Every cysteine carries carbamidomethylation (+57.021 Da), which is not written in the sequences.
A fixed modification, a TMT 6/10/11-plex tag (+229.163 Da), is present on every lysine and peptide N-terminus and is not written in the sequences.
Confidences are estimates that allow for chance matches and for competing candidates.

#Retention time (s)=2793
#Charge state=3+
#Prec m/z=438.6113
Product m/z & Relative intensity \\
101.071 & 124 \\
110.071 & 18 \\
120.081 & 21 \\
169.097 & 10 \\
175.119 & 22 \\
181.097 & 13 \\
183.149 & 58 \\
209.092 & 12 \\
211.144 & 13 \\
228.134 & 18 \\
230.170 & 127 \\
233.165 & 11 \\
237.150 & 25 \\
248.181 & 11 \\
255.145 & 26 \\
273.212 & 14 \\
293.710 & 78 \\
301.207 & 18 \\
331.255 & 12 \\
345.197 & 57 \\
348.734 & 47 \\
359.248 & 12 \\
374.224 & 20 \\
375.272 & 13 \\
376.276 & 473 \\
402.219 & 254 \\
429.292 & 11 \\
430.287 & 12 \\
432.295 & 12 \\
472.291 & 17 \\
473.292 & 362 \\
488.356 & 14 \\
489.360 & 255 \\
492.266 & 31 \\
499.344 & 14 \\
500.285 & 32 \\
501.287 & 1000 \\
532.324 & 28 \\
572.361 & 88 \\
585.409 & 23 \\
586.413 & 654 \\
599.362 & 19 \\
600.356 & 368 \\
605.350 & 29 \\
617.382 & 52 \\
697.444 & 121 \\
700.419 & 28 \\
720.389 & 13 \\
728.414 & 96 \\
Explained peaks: immonium Q = 101.07; int. PL-CO = 183.15; int. PL = 211.14; int. VQ = 228.13; tag ion = 230.17; y3^2 = 293.71; b1 = 345.20; y1-NH3 = 359.25; a2 = 374.22; y1 = 376.28; b2 = 402.22; a3 = 473.29; y2 = 489.36; b3 = 501.29; a4 = 572.36; y3 = 586.41; b4 = 600.36; y4-NH3 = 697.44; a5 = 700.42; b5 = 728.41
Interpretation: DGVVQPLK (99%)
Modifications: only the fixed ones
Backbone bonds with an ion: 7 of 7
Species: Felis catus
Neutral mass: 1312.812 Da

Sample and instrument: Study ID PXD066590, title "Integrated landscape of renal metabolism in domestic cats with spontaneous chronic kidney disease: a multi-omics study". Sample source (organism): Felis catus. Digestion protease: trypsin. The experiment used Orbitrap Fusion Lumos as its mass spectrometer.